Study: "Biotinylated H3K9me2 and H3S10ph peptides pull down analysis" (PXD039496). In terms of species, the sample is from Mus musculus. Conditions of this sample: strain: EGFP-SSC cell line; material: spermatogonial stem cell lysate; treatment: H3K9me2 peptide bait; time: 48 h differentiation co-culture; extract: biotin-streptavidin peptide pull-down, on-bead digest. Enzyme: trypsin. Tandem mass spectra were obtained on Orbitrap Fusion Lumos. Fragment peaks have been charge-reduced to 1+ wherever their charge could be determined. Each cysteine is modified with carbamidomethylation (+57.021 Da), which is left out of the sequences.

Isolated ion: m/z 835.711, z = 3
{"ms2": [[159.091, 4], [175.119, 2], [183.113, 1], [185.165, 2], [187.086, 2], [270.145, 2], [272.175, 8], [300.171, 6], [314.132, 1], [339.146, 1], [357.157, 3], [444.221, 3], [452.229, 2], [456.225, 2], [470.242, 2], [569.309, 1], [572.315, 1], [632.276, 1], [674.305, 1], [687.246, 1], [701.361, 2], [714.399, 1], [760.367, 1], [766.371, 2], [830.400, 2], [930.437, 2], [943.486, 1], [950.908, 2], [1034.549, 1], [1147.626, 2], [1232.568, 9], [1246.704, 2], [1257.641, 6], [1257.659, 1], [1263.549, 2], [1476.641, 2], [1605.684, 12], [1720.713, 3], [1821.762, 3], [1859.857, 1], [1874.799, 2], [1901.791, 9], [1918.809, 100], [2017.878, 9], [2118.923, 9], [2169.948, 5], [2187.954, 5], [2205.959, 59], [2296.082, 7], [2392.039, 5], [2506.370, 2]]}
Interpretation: IWSTVPTDEEDEMEEATNRPR
Confidence: very strong
Intensity explained: 80%; Bonds covered: 14 of 20; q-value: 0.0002; Residues whose order the peaks leave open: E12-E15, A16-R19
Peak assignments: immonium W 159.091 | y1 175.119 | y2 272.175 | b2 300.171 | b4-H2O 470.242 | b5-H2O 569.309 | y11++ 674.305 | internal PTDEED 687.246 | y6 714.399 | y16-H2O++ 950.908 | y10 1232.568 | y12 1476.641 | y13 1605.684 | y14 1720.713 | y15 1821.762 | y16-NH3 1901.791 | y16 1918.809 | y17 2017.878 | y18 2118.923 | y19-H2O 2187.954 | y19 2205.959 | y20 2392.039